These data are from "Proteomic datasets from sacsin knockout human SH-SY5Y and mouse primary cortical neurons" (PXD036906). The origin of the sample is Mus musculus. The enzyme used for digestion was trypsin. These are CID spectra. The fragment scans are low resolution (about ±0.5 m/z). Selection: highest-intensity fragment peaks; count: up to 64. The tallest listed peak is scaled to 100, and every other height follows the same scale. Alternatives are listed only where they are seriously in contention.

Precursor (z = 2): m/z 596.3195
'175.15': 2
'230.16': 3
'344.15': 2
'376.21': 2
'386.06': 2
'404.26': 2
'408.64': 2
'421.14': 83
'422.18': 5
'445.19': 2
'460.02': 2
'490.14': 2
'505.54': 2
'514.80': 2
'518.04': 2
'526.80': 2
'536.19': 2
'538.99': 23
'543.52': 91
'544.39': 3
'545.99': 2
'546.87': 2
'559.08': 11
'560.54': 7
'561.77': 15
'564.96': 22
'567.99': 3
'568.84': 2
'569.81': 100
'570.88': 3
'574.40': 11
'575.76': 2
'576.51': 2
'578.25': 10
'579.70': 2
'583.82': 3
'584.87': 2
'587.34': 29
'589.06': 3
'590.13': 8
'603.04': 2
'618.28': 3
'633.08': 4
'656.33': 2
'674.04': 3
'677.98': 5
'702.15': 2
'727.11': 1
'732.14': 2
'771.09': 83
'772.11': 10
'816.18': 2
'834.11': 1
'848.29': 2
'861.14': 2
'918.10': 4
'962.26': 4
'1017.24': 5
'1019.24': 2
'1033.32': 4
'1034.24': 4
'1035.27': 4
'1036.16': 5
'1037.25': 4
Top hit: [+229.1629]-NGASDPFVR (prob. 0.75); or [+229.1629]-NGASPDFVR (prob. 0.10)
These differ by one swap of neighbours.
Matched peaks for the first candidate: 421.14 = y3, 422.18 = y3 iso1, 518.04 = y4, 559.08 = b4, 587.34 = p-H2O++, 633.08 = y5, 674.04 = b5, 771.09 = b6, 772.11 = b6 iso1, 918.10 = b7, 1017.24 = b8